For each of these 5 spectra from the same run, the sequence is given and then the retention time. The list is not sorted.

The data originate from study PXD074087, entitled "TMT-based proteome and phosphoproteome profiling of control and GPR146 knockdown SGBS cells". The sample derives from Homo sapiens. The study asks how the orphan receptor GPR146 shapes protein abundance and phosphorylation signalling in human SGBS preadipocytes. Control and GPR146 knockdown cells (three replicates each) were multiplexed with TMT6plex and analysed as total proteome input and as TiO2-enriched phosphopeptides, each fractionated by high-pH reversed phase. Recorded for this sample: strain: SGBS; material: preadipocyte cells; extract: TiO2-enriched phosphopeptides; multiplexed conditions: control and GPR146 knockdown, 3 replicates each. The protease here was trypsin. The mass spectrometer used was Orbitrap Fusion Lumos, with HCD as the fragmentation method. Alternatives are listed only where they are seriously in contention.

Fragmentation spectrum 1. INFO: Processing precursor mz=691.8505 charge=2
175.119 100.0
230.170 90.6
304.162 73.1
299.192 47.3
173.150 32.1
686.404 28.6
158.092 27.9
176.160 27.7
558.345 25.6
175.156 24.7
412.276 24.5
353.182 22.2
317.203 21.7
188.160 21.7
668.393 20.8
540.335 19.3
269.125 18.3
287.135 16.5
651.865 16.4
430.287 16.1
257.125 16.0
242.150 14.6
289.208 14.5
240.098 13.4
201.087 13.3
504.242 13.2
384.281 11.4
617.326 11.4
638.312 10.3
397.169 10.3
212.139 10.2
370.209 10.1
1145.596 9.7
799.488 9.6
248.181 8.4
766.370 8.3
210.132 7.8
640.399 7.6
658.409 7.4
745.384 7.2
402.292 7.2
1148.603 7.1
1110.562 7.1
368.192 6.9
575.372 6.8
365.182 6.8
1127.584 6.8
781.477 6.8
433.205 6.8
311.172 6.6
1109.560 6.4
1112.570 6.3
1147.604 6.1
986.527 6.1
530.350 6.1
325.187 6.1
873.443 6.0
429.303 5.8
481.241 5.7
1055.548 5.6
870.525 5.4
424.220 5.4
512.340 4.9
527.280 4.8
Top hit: (+229.16)-S(+79.97)LQQLAEER
Confidence: secure
Annotated peaks: y1-NH3 158.092; y1 175.119; cleaved tag 230.170; y2-NH3 287.135; y2 304.162; int(LQQ) 370.209; b1 397.169; b2-H3PO4 412.276; y3 433.205; y4 504.242; b3-H3PO4 540.335; y5 617.326; b3 638.312; b4-H3PO4 668.393; y6 745.384; b4 766.370; b5-H3PO4 781.477; y7 873.443; y8 986.527
Elution time: 37.1 minutes

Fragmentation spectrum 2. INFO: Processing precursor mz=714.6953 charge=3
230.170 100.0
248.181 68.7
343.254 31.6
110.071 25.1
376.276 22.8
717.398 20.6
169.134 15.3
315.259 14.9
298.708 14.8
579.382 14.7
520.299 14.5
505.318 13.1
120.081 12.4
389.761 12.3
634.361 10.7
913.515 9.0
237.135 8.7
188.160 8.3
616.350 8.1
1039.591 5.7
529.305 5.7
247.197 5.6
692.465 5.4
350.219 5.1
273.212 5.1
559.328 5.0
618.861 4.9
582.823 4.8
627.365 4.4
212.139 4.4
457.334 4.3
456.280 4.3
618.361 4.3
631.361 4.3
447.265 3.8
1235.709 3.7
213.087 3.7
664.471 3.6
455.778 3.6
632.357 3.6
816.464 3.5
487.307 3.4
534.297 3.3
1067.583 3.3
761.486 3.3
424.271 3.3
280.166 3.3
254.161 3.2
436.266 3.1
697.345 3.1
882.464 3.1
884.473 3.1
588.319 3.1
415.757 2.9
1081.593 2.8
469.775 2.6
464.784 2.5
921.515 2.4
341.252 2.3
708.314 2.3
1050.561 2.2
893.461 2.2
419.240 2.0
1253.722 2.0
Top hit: (+229.16)-LPRLS(+79.97)C(+57.02)EPVM(+15.99)EEK(+229.16)
Confidence: secure
Annotated peaks: cleaved tag 230.170; b3++ 298.708; a1 315.259; b1 343.254; y1 376.276; b5-H3PO4++ 389.761; b6-H3PO4++ 469.775; y2-H2O 487.307; y2 505.318; b7-H3PO4++ 534.297; b3-NH3 579.382; b8-H3PO4++ 582.823; y3-H2O 616.350; b9-H3PO4++ 632.357; y3 634.361; b4-NH3 692.465; y4-CH4SO 717.398; y5-CH4SO 816.464; y6-CH4SO 913.515; b7-H3PO4 1067.583
Elution time: 37.5 minutes

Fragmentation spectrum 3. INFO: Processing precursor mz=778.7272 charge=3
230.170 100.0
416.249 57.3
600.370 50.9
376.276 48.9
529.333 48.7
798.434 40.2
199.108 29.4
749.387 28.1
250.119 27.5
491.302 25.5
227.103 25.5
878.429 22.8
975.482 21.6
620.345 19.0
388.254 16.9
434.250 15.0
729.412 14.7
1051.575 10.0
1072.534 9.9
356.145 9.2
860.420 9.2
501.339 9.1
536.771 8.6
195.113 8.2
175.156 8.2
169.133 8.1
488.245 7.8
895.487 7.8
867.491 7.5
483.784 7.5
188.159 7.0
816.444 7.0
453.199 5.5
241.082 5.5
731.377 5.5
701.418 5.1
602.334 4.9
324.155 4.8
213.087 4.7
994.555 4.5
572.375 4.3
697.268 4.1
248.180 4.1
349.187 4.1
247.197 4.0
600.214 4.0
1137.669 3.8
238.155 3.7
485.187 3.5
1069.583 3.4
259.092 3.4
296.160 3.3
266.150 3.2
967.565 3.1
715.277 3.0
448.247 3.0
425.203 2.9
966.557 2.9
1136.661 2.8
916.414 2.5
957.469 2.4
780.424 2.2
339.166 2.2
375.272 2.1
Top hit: (+229.16)-WLAES(+79.97)PVGLPPEEEDK(+229.16)
Confidence: secure
Annotated peaks: int(PP) 195.113; int(PE-CO) 199.108; int(PE) 227.103; cleaved tag 230.170; int(EE-H2O) 241.082; int(EE) 259.092; int(PPE) 324.155; int(PEE) 356.145; y1 376.276; a1 388.254; b1 416.249; int(PPEE) 453.199; int(PEEE) 485.187; y6++ 488.245; y2 491.302; a2 501.339; b2 529.333; y7++ 536.771; a3 572.375; int(PEEED) 600.214; b3 600.370; y3-H2O 602.334; y3 620.345; int(PPEEED) 697.268; a4 701.418; b4 729.412; y4-H2O 731.377; y4 749.387; b5-H3PO4 798.434; y5-H2O 860.420; y5 878.429; b6-H3PO4 895.487; y6-H2O 957.469; y6 975.482; b7-H3PO4 994.555; b8-H3PO4 1051.575; y7 1072.534
Elution time: 54.1 minutes

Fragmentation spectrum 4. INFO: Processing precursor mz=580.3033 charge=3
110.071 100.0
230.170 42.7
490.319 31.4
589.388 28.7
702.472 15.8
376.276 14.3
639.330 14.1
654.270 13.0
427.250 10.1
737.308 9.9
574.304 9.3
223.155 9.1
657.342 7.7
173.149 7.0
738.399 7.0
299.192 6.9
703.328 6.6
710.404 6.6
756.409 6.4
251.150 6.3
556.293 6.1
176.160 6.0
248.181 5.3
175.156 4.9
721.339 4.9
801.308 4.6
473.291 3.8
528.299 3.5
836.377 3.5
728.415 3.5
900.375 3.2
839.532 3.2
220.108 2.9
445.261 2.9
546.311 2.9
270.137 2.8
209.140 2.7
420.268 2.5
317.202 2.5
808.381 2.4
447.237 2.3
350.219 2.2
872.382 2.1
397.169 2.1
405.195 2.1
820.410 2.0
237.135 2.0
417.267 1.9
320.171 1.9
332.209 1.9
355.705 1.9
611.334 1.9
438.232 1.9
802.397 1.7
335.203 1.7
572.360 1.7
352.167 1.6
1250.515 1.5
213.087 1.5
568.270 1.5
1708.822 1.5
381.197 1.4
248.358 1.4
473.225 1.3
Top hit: (+229.16)-S(+79.97)QEM(+15.99)VHLVNK(+229.16)
Confidence: secure
Annotated peaks: Imm-H 110.071; int(VH-CO) 209.140; int(HL-CO) 223.155; cleaved tag 230.170; int(VH) 237.135; int(HL) 251.150; int(VHL) 350.219; y1 376.276; b1 397.169; y5++ 420.268; b2-H3PO4 427.250; y2-NH3 473.291; y2 490.319; b3-H3PO4 556.293; y3-NH3 572.360; p-H2O+++ 574.304; y3 589.388; b3 654.270; y4 702.472; b4-H3PO4 703.328; b4-CH4SO 737.308; b4 801.308; b5-H3PO4 802.397; b5-CH4SO 836.377; y5 839.532; a5 872.382; b5 900.375
Elution time: 29.0 minutes

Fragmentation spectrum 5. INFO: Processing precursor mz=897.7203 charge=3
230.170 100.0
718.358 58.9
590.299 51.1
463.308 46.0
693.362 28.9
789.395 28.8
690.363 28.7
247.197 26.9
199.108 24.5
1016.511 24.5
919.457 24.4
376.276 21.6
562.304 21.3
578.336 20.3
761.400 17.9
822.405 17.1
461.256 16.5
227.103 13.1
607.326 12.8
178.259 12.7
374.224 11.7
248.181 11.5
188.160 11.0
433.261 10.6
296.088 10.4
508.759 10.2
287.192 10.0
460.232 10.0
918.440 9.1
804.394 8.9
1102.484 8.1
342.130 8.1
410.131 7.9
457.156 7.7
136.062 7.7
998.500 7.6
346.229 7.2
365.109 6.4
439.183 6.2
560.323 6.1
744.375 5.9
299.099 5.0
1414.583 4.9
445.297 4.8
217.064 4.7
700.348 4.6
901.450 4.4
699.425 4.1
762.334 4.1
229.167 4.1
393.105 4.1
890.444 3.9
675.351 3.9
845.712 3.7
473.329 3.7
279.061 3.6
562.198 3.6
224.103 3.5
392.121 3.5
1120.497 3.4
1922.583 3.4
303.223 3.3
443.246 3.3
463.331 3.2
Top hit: (+229.16)-GSSEQAES(+79.97)DNM(+15.99)DVPPEDDSK(+229.16)
Confidence: secure
Annotated peaks: int(PE-CO) 199.108; int(PE) 227.103; cleaved tag 230.170; b1 287.192; int(PED) 342.130; a2 346.229; b2 374.224; y1 376.276; a3 433.261; int(PPED) 439.183; b3-H2O 443.246; y2-H2O 445.297; int(PEDD) 457.156; y6++ 460.232; b3 461.256; y2 463.308; y7++ 508.759; y3-H2O 560.323; a4 562.304; y3 578.336; b4 590.299; y4-H2O 675.351; a5 690.363; y4 693.362; b5-H2O 700.348; b5 718.358; a6 761.400; b6 789.395; y5-H2O 804.394; y5 822.405; a7 890.444; y6-H2O 901.450; b7 918.440; y6 919.457; y7-H2O 998.500; y7 1016.511; b9-H3PO4 1102.484
Elution time: 29.7 minutes